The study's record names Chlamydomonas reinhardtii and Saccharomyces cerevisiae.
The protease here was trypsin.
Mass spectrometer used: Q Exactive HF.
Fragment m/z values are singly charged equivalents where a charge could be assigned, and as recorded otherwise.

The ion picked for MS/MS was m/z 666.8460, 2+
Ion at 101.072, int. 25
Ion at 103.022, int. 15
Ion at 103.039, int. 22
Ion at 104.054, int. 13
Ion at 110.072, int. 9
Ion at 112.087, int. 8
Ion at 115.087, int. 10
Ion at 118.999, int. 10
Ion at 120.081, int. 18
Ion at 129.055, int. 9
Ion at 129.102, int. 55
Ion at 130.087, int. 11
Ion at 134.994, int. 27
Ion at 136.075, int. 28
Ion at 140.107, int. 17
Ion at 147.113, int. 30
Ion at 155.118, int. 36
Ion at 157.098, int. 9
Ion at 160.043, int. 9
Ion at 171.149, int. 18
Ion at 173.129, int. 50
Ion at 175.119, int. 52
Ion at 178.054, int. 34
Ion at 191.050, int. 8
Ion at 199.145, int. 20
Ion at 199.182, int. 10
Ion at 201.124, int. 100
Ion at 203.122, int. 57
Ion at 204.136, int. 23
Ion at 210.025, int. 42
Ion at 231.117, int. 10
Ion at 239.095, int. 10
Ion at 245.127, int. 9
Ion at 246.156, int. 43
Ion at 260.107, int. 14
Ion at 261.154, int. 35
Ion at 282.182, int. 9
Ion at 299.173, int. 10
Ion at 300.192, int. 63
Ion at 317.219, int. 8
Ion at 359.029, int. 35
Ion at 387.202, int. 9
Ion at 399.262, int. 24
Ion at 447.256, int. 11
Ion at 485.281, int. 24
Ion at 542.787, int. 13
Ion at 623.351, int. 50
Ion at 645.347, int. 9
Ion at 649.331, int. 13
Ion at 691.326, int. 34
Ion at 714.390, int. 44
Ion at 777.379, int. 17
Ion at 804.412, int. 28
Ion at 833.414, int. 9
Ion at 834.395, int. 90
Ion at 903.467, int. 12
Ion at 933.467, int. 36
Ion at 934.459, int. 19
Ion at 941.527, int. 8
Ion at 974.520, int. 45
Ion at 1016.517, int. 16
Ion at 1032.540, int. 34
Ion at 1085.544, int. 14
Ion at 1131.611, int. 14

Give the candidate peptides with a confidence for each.
VMQGLIDESVNK [confident, 99%]

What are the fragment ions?
101.072 imm(Q), 104.054 imm(M), 129.102 y1-18, 130.087 y1-17, 147.113 y1, 203.122 a2, 231.117 b2, 261.154 y2, 447.256 y4, 542.787 y10-18(2+), 691.326 y6, 804.412 y7, 974.520 y9, 1085.544 y10-17